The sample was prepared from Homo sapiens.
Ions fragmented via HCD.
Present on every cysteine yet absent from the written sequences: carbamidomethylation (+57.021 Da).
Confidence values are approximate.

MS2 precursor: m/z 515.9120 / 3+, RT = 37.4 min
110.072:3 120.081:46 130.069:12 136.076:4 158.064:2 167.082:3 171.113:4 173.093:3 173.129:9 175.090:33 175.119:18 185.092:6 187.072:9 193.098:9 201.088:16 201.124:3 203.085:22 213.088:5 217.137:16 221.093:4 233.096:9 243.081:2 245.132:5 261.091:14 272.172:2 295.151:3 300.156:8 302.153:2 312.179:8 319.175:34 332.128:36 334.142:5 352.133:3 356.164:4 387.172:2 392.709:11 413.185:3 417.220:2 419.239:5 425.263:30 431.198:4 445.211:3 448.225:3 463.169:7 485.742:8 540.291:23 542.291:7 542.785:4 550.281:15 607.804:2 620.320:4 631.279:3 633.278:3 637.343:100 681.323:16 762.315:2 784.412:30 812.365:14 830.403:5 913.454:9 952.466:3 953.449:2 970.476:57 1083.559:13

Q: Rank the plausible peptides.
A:
1. MAEMIGEFPDLHR: 99%

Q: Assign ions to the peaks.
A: imm. H = 110.07, imm. F = 120.08, int(IG) = 171.11, int(AE-CO) = 173.09, a(2) = 175.09, y(1) = 175.12, int(PD-CO) = 185.09, int(GE) = 187.07, int(AE) = 201.09, b(2) = 203.09, int(PD) = 213.09, int(MI-CO) = 217.14, int(EM-CO) = 233.10, int(EM-H2O) = 243.08, int(MI) = 245.13, int(EM) = 261.09, y(2)-NH3 = 295.15, int(IGE) = 300.16, int(MIG) = 302.15, y(2) = 312.18, y(5)²⁺ = 319.18, b(3) = 332.13, int(GEF) = 334.14, y(6)²⁺ = 392.71, y(3) = 425.26, int(EMIG) = 431.20, int(AEMI) = 445.21, y(7)-H2O²⁺ = 448.23, b(4) = 463.17, y(8)²⁺ = 485.74, y(4) = 540.29, y(10)²⁺ = 607.80, y(5)-NH3 = 620.32, b(6) = 633.28, y(5) = 637.34, b(7) = 762.32, y(6) = 784.41, y(7) = 913.45, y(8)-H2O = 952.47, y(8)-NH3 = 953.45, y(8) = 970.48, y(9) = 1083.56

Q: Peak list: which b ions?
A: b2, b3, b4, b6 and b7.

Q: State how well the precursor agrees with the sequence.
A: From the calculated m/z, 515.9111, an error of +1.7 ppm follows.

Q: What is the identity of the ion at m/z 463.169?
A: The ion b(4) accounts for m/z 463.169: the first 4 residues (MAEM), charge 1+.